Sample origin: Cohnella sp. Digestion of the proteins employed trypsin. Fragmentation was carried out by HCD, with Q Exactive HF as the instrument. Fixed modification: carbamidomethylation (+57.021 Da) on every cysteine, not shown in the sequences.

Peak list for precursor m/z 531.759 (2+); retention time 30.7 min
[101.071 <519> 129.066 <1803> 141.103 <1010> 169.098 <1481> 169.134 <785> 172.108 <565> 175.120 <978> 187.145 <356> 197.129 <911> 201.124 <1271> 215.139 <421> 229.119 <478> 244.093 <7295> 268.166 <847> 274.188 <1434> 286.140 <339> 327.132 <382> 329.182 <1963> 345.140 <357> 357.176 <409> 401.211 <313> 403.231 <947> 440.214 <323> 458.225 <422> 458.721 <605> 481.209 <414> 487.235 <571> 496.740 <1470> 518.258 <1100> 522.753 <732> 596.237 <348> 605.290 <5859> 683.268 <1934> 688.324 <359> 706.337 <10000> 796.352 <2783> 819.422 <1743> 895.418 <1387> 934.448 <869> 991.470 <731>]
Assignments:
175.120: y(1)
274.188: y(2)
403.231: y(3)
518.258: y(4)
605.290: y(5)
706.337: y(6)
819.422: y(7)
934.448: y(8)
991.470: y(9)
129.066: b(2)
244.093: b(3)
357.176: b(4)
458.225: b(5)
688.324: y(6)-H2O
401.211: y(7)-H2O++
458.721: y(8)-H2O++
487.235: y(9)-H2O++
440.214: b(5)-H2O
101.071: a(2)
329.182: a(4)
522.753: precursor-H2O++
187.145: int. LT-CO
197.129: int. LT-H2O
201.124: int. DL-CO
215.139: int. LT
229.119: int. DL
286.140: int. GDL
Proposed sequence: AGDLTSDEVR (very strong)
Modified residues: none
Molecular formula: C42H71N13O19
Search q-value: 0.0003
Source protein: Glycoside hydrolase family 9 protein (KB449_19600, A0ABT6TK39)
Residues: 286-295
Measured neutral mass: 1061.503 Da
Order not shown by the fragments: none